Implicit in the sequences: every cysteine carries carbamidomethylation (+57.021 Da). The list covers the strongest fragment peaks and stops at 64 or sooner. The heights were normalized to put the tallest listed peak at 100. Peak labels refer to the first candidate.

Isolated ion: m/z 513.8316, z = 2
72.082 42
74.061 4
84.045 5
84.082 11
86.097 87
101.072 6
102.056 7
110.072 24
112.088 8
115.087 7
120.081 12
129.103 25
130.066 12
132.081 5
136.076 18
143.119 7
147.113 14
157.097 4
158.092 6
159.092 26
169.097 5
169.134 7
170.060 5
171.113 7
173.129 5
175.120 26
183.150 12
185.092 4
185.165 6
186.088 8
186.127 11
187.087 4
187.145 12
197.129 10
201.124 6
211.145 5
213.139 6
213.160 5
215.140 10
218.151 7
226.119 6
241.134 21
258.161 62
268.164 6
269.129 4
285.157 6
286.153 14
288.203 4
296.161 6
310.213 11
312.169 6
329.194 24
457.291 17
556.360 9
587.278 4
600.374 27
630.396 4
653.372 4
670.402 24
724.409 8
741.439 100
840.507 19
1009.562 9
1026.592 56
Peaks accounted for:
  147.113 y1 +K
  218.151 y2 +A
  600.374 y6
  457.291 y9^2+ +TLV
  215.140 b2 +LT
  129.103 y1-18
  201.124 y2-17
  197.129 b2-18
  310.213 b3-18
  187.145 a2
  72.082 immonium V
  74.061 immonium T
  84.082 immonium K-17
  86.097 immonium L/I
Best match: LTLVPATLAK (98%)
PTMs: none | Elemental formula: C48H87N11O13 | Theoretical neutral mass: 1025.6485 Da | Precursor error: +0.2 ppm | Explained intensity: 30% | Backbone bonds with an ion: 5 of 9 | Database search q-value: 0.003 | Taxon: Streptomyces rimosus

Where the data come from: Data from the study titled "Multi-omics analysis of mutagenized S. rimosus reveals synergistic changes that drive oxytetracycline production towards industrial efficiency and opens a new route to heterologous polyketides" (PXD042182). Organism of origin: Streptomyces rimosus subsp. rimosus. Sample details: material: cells. Digestion: trypsin. The instrument in this experiment was Q Exactive HF. Peaks come from MaxQuant's processed lists, in which most multiply charged fragments are given as 1+.